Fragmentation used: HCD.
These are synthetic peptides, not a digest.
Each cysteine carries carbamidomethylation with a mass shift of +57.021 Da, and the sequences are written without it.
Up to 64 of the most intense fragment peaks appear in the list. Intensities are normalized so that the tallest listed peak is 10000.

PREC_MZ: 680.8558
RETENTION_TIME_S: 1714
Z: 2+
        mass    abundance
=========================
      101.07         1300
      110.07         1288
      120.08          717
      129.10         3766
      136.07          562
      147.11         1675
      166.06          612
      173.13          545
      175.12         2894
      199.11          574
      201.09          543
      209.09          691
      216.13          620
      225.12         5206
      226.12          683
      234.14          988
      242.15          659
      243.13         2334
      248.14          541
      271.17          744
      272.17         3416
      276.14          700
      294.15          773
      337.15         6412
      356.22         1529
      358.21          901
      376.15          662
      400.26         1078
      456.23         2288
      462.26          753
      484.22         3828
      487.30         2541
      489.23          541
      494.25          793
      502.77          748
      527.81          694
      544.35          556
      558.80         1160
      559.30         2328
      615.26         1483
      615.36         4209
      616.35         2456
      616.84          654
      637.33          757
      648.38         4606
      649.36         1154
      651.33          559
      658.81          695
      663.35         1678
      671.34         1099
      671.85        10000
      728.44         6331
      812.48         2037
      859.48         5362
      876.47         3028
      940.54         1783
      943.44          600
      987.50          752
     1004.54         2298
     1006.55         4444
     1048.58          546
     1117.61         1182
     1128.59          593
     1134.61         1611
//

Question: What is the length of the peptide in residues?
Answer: The peptide has 11 residues.

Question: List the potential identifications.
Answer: EPQFMLQSKPR (confidence 0.99)

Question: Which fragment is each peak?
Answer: immonium Q = 101.07; immonium F = 120.08; y1 = 175.12; a2 = 199.11; b2-H2O = 209.09; internal SK = 216.13; internal PQ = 226.12; internal LQ = 242.15; internal QF-CO = 248.14; y2 = 272.17; internal QF = 276.14; b3-H2O = 337.15; y3 = 400.26; b4-H2O = 484.22; y4 = 487.30; y9-H2O++ = 558.80; y9-NH3++ = 559.30; b5-H2O = 615.26; y5 = 615.36; precursor-H2O++ = 671.85; y6 = 728.44; y7 = 859.48; b8-H2O = 943.44; y8 = 1006.55; y9 = 1134.61